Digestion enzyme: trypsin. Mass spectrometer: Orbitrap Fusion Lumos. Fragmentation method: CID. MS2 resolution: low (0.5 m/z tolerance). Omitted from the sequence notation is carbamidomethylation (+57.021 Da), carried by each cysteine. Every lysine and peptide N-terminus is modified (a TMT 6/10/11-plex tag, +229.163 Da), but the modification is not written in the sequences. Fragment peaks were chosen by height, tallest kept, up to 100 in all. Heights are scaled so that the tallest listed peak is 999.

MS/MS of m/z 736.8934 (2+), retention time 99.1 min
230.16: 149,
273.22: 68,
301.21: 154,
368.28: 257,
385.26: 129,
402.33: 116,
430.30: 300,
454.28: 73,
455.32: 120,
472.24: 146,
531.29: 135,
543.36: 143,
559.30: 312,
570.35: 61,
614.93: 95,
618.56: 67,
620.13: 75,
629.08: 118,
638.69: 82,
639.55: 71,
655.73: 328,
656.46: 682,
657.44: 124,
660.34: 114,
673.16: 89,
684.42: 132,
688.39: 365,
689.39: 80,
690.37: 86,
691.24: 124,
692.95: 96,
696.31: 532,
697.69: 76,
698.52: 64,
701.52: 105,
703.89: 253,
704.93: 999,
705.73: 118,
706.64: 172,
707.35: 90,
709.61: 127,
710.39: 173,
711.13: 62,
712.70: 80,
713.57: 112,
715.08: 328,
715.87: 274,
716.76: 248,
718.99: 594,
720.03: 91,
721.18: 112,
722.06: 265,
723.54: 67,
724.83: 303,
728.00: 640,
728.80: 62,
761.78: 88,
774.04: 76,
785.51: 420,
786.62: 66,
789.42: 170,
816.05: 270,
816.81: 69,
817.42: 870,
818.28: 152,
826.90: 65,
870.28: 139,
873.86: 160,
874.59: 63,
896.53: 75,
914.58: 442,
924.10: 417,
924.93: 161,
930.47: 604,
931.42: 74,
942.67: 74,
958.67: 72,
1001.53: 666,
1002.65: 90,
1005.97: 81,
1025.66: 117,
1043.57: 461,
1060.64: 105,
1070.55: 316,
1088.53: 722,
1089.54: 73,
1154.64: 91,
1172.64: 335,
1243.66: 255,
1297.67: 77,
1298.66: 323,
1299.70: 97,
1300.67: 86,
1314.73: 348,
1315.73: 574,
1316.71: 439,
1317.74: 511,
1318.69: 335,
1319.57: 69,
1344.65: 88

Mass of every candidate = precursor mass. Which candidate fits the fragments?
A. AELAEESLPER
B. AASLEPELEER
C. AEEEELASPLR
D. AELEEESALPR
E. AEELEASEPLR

Best fit: C
Matched b and y ions per candidate: 7 for A, 4 for B, 17 for C, 9 for D and 9 for E.

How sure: 0.99
Fragment assignments: {"385.26": "y(3)+", "472.24": "y(4)+", "543.36": "y(5)+", "656.46": "y(6)+", "785.51": "y(7)+", "914.58": "y(8)+", "1043.57": "y(9)+", "1172.64": "y(10)+", "301.21": "b(1)+", "430.30": "b(2)+", "559.30": "b(3)+", "688.39": "b(4)+", "817.42": "b(5)+", "930.47": "b(6)+", "1001.53": "b(7)+", "1088.53": "b(8)+", "1298.66": "b(10)+", "368.28": "y(3)-NH3+", "454.28": "y(4)-H2O+", "455.32": "y(4)-NH3+", "896.53": "y(8)-H2O+", "1154.64": "y(10)-H2O+", "1070.55": "b(8)-H2O+", "273.22": "a(1)+", "402.33": "a(2)+", "531.29": "a(3)+", "660.34": "a(4)+", "789.42": "a(5)+", "728.00": "parent-H2O++", "657.44": "y(6)+ isotope", "689.39": "b(4)+ isotope", "786.62": "y(7)+ isotope", "818.28": "b(5)+ isotope", "931.42": "b(6)+ isotope", "1002.65": "b(7)+ isotope", "1089.54": "b(8)+ isotope", "1299.70": "b(10)+ isotope"}